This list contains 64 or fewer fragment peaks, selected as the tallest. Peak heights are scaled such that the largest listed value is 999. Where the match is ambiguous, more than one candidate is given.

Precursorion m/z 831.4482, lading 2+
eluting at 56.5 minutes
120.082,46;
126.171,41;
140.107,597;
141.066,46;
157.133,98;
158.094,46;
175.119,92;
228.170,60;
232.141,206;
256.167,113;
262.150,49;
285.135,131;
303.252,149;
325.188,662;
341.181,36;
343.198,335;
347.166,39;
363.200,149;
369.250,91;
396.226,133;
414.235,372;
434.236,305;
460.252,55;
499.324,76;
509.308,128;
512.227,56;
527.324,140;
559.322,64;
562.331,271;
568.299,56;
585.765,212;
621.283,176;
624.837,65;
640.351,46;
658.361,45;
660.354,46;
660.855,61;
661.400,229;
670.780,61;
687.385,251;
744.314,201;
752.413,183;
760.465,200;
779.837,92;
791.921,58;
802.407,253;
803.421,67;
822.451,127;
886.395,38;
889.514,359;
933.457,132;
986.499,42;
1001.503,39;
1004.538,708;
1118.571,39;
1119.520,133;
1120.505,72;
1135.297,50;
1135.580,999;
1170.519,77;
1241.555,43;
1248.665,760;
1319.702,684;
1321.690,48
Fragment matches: 141.066 = b(2)-18, 158.094 = y(1)-17, 175.119 = y(1), 228.170 = int. VK, 256.167 = int. K[Propionyl]A, 262.150 = y(2), 325.188 = b(3)-18, 343.198 = b(3), 363.200 = y(3), 369.250 = int. K[Propionyl]AL, 396.226 = b(4)-18, 414.235 = b(4), 434.236 = y(4), 499.324 = a(5), 509.308 = b(5)-18, 527.324 = b(5), 562.331 = y(5), 568.299 = y(10)^2, 624.837 = y(11)^2, 640.351 = b(6)-18, 658.361 = b(6), 660.354 = y(12)^2, 660.855 = y(12)^2+i, 661.400 = y(6), 752.413 = y(13)^2, 760.465 = y(7), 822.451 = prec-18^2, 889.514 = y(8), 1001.503 = b(9), 1004.538 = y(9), 1135.580 = y(10), 1248.665 = y(11), 1319.702 = y(12)
Hits:
1) GTK[Propionyl]ALMDEVVKATSR (90%)
Mods: propionylation on K3 | Intensity explained: 68% | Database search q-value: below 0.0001 | Source protein: Phosphoglycerate kinase 1 (PGK1, P00558)

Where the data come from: The material is from Homo sapiens. Conditions of this sample: strain: U2OS; material: cells (histone gel bands from total extract). Protease: trypsin. Instrument used: Q Exactive HF. Fragmentation used: HCD.